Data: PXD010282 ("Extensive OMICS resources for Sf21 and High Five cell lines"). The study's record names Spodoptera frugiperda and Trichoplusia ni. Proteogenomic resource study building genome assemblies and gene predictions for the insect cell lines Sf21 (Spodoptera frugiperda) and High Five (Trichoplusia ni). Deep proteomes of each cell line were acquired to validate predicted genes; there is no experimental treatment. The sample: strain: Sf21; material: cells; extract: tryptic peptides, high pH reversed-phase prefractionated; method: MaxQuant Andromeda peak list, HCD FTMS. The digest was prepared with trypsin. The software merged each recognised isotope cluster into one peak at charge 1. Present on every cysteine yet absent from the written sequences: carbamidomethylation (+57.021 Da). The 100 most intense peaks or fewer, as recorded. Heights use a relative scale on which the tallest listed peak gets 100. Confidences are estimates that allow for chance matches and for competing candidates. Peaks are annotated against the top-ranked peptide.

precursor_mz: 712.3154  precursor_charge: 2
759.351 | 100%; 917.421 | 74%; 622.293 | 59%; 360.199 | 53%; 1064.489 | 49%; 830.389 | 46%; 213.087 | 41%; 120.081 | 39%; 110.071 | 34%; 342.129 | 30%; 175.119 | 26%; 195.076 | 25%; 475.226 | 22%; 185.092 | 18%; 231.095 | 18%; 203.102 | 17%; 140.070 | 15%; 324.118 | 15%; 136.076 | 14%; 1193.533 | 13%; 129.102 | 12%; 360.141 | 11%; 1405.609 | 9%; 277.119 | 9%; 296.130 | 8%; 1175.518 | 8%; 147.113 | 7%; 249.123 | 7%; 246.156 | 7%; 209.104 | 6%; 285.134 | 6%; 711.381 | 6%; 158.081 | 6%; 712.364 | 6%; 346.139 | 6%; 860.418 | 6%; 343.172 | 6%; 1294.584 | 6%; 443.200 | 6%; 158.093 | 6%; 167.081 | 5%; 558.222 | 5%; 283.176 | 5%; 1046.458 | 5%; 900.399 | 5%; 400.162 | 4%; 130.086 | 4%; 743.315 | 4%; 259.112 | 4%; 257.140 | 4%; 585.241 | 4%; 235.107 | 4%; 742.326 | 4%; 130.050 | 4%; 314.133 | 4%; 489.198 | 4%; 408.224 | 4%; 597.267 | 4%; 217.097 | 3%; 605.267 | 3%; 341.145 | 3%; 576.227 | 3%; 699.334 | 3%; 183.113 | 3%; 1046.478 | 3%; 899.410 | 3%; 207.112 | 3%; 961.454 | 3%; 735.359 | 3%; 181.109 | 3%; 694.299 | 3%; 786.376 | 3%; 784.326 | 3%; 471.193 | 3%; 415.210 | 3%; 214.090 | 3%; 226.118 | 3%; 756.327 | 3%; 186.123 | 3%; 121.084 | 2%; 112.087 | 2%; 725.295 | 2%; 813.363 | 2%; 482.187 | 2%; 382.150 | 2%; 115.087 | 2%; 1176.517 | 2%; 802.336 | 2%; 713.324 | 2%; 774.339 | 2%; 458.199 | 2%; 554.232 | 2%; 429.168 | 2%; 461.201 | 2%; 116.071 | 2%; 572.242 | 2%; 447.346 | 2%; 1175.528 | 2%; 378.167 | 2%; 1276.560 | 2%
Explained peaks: y1 = 175.12, y2 = 246.16, y3 = 360.20, y4 = 475.23, y5 = 622.29, y6 = 759.35, y7 = 830.39, y8 = 917.42, y9 = 1064.49, y10 = 1193.53, y10++ = 597.27, y11 = 1294.58, b2 = 231.10, b3 = 360.14, b7 = 802.34, y1-NH3 = 158.09, y3-NH3 = 343.17, y4-NH3 = 458.20, y5-NH3 = 605.27, y6-NH3 = 742.33, y7-NH3 = 813.36, y8-H2O = 899.41, y8-NH3 = 900.40, y9-H2O = 1046.48, y10-H2O = 1175.52, y11-H2O = 1276.56, b2-H2O = 213.09, b3-H2O = 342.13, b4-H2O = 489.20, b5-H2O = 576.23, b7-H2O = 784.33, a2 = 203.10, a7 = 774.34, int AH-CO = 181.11, int FS-CO = 207.11, int AH = 209.10, int FS-H2O = 217.10, int FS = 235.11, int EF-CO = 249.12, int HF-CO = 257.14, int EF = 277.12, int HF = 285.13, int TEF = 378.17, int HFD = 400.16, int FSAH = 443.20, imm. H = 110.07, imm. R-NH3 = 112.09, imm. F = 120.08, imm. F iso1 = 121.08, b2-H2O iso1 = 214.09, y10-H2O iso1 = 1176.52
Putative peptide: ETEFSAHFDNAR (0.99)
Modified residues: none
Precursor error: -0.1 ppm
Explained intensity: 75%
Bond coverage: 11 of 11
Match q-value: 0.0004
Precursor neutral mass: 1422.616 Da